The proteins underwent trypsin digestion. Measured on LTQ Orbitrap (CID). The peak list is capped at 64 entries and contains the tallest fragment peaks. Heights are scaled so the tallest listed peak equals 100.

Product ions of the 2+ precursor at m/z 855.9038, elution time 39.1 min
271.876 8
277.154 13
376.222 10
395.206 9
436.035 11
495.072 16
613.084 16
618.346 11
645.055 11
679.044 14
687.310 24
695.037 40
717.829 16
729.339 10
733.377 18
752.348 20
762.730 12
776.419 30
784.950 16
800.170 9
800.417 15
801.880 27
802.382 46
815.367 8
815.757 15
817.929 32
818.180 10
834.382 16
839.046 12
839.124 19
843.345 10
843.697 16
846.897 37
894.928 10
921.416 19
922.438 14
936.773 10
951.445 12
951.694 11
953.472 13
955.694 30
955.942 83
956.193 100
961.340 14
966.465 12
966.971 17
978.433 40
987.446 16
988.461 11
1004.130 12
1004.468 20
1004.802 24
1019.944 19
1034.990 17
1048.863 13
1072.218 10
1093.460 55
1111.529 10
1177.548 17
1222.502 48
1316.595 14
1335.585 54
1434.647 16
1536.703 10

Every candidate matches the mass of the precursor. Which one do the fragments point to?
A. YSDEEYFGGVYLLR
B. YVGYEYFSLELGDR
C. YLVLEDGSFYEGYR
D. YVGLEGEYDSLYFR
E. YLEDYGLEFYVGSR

Candidate C.

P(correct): 0.99
Identified fragments: 1093.460 (y9), 1335.585 (y11), 1222.502 (y10), 978.433 (y8), 846.897 (prec-H2O²⁺), 687.310 (y5), 921.416 (y7), 733.377 (b6), 1434.647 (y12), 717.829 (y12²⁺), 834.382 (y6), 1316.595 (b11), 277.154 (b2), 618.346 (b5), 376.222 (b3), 1536.703 (b13), 395.206 (y3)